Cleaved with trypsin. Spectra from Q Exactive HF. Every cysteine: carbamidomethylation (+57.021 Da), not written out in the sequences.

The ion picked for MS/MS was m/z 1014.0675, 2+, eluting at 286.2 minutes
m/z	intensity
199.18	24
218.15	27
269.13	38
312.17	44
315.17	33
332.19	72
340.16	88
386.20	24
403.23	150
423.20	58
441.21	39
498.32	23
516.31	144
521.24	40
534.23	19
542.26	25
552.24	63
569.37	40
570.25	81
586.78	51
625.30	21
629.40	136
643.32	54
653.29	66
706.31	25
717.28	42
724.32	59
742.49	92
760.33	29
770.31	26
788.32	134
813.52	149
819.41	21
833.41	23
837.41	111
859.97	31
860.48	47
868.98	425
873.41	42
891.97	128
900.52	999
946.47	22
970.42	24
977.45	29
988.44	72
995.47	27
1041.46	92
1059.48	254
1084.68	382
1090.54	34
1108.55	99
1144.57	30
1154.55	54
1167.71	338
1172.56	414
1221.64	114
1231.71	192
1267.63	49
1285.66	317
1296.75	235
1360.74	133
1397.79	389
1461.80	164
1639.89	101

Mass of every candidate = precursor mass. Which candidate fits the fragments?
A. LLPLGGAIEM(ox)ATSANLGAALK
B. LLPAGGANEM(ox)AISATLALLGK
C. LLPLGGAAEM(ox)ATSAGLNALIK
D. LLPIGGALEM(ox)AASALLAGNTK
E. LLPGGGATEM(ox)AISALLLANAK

E
Ion types: b and y; matched: 0 for A, 0 for B, 0 for C, 0 for D and 12 for E.

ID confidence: 0.99
Explained peaks:
199.18,a2
218.15,y2
269.13,PGGG internal
315.17,y3-NH3
332.19,y3
340.16,PGGGA internal
386.20,y4-NH3
403.23,y4
441.21,PGGGAT internal
498.32,y10-H2O++
516.31,y5
629.40,y6
742.49,y7
813.52,y8
891.97,y19-H2O++
1084.68,y11
1167.71,y12-CH4SO
1231.71,y12
1267.63,b14-H2O
1285.66,b14
1296.75,y13-CH4SO
1360.74,y13
1461.80,y14